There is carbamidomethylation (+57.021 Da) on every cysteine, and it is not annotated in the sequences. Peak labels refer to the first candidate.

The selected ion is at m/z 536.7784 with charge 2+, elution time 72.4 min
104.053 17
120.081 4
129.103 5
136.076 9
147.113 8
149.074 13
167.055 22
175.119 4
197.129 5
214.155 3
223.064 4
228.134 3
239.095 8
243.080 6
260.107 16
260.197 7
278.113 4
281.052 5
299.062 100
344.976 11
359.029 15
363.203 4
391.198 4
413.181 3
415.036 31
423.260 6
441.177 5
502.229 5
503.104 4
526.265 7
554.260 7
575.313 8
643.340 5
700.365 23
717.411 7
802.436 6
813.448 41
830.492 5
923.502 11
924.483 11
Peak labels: 147.113 -> y1+ | 260.197 -> y2+ | 423.260 -> y3+ | 643.340 -> y5+ | 700.365 -> y6+ | 813.448 -> y7+ | 260.107 -> b2+ | 129.103 -> y1-H2O+ | 924.483 -> y8-NH3+ | 243.080 -> b2-NH3+ | 413.181 -> b4-NH3+ | 228.134 -> int(LGG) | 278.113 -> int(GGY) | 391.198 -> int(LGGY) | 441.177 -> int(GGYY) | 104.053 -> imm. M | 136.076 -> imm. Y
Likeliest peptide: MQLGGYYLK, 99%
Calculated monoisotopic mass: 1071.5423 Da
Share of listed intensity explained: 37%
Cleavages seen: 6 of 8
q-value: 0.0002
From protein: (S)-3-amino-2-methylpropionate transaminase (g.39442, A0A1B6FKA1)
Position in protein: 357-365
Observed mass: 1071.542 Da
Order taken from the database: M1-Q2, G5-Y6

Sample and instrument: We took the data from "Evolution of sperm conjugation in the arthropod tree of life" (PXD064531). The sample: organism: Cuerna striata; material: spermatostyles (pooled from several males); extract: SDS-PAGE gel slice, in-gel tryptic digest; fraction: gel slice 3. Digestion: trypsin. Instrument used: Orbitrap Fusion Lumos.